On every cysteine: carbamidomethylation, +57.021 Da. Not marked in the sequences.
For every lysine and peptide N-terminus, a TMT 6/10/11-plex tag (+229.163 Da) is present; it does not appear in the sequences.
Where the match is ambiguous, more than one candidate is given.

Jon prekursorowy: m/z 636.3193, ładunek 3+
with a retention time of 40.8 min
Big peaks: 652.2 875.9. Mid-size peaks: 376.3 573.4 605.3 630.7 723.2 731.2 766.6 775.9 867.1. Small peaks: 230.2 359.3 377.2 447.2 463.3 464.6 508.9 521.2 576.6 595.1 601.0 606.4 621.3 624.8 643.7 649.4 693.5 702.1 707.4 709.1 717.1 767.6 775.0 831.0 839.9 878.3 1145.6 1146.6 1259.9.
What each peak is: none
Best match: none found
Observed mass: 1905.936 Da

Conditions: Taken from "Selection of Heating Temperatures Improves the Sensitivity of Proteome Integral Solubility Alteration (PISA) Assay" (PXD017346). The sample derives from Homo sapiens. The study evaluates how the choice of heating temperatures affects the sensitivity of the proteome integral solubility alteration (PISA) thermal shift assay. Human cell line lysate was treated with a ligand (here 10 mM NAD) or control, heated at selected temperatures (52 and 54 °C), and the soluble fractions were compared by TMT-based quantitative proteomics. Sample details: material: cell line lysate. The proteins had been digested by trypsin. Mass spectrometer: Orbitrap Fusion. Fragmentation method: CID. Expect fragment mass errors of up to 0.5 m/z.